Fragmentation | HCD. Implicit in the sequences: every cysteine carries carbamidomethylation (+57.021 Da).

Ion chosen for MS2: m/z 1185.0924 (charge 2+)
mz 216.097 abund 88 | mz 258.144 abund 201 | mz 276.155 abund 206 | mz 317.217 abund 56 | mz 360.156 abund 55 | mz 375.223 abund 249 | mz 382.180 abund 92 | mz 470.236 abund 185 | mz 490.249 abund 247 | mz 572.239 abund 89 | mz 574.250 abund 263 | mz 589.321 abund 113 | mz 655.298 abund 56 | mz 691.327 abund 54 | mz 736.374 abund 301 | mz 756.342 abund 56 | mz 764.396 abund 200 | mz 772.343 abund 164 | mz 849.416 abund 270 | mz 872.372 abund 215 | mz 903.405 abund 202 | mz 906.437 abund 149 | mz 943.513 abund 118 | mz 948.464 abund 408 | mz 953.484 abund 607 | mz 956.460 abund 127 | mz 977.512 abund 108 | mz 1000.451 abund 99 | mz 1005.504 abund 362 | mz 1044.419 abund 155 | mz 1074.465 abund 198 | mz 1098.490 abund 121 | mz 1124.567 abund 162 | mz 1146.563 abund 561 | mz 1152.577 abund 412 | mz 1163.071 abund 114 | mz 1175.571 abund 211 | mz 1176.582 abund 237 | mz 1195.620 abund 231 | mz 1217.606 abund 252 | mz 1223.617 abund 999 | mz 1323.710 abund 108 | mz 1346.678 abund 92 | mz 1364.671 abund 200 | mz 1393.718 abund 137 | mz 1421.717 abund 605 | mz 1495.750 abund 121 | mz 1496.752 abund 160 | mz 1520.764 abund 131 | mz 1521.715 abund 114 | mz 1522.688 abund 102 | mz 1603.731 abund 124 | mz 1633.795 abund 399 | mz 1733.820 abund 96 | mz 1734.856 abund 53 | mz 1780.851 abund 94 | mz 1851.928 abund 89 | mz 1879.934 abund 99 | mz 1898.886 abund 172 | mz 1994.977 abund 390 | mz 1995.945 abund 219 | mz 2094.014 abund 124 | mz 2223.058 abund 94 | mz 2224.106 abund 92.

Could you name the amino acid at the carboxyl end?
Lysine, i.e. K.

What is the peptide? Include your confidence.
1. [Gln->pyro-Glu]-QRNPQELGVFAPTPDFVDVEK: confident, 99%

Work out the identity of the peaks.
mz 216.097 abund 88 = unassigned | mz 258.144 abund 201 = y2-H2O | mz 276.155 abund 206 = y2 | mz 317.217 abund 56 = unassigned | mz 360.156 abund 55 = int(PDF) | mz 375.223 abund 249 = y3 | mz 382.180 abund 92 = b3 | mz 470.236 abund 185 = unassigned | mz 490.249 abund 247 = y4 | mz 572.239 abund 89 = unassigned | mz 574.250 abund 263 = int(PDFVD) | mz 589.321 abund 113 = y5 | mz 655.298 abund 56 = unassigned | mz 691.327 abund 54 = unassigned | mz 736.374 abund 301 = y6 | mz 756.342 abund 56 = unassigned | mz 764.396 abund 200 = unassigned | mz 772.343 abund 164 = unassigned | mz 849.416 abund 270 = b7 | mz 872.372 abund 215 = unassigned | mz 903.405 abund 202 = unassigned | mz 906.437 abund 149 = b8 | mz 943.513 abund 118 = unassigned | mz 948.464 abund 408 = y8 | mz 953.484 abund 607 = unassigned | mz 956.460 abund 127 = unassigned | mz 977.512 abund 108 = a9 | mz 1000.451 abund 99 = unassigned | mz 1005.504 abund 362 = b9 | mz 1044.419 abund 155 = unassigned | mz 1074.465 abund 198 = unassigned | mz 1098.490 abund 121 = unassigned | mz 1124.567 abund 162 = unassigned | mz 1146.563 abund 561 = y10 | mz 1152.577 abund 412 = b10 | mz 1163.071 abund 114 = unassigned | mz 1175.571 abund 211 = unassigned | mz 1176.582 abund 237 = p-NH3^2 | mz 1195.620 abund 231 = a11 | mz 1217.606 abund 252 = y11 | mz 1223.617 abund 999 = b11 | mz 1323.710 abund 108 = unassigned | mz 1346.678 abund 92 = y12-H2O | mz 1364.671 abund 200 = y12 | mz 1393.718 abund 137 = a13 | mz 1421.717 abund 605 = b13 | mz 1495.750 abund 121 = unassigned | mz 1496.752 abund 160 = unassigned | mz 1520.764 abund 131 = y14 | mz 1521.715 abund 114 = unassigned | mz 1522.688 abund 102 = unassigned | mz 1603.731 abund 124 = unassigned | mz 1633.795 abund 399 = b15 | mz 1733.820 abund 96 = unassigned | mz 1734.856 abund 53 = unassigned | mz 1780.851 abund 94 = b16 | mz 1851.928 abund 89 = a17 | mz 1879.934 abund 99 = b17 | mz 1898.886 abund 172 = unassigned | mz 1994.977 abund 390 = b18 | mz 1995.945 abund 219 = unassigned | mz 2094.014 abund 124 = b19 | mz 2223.058 abund 94 = b20 | mz 2224.106 abund 92 = unassigned.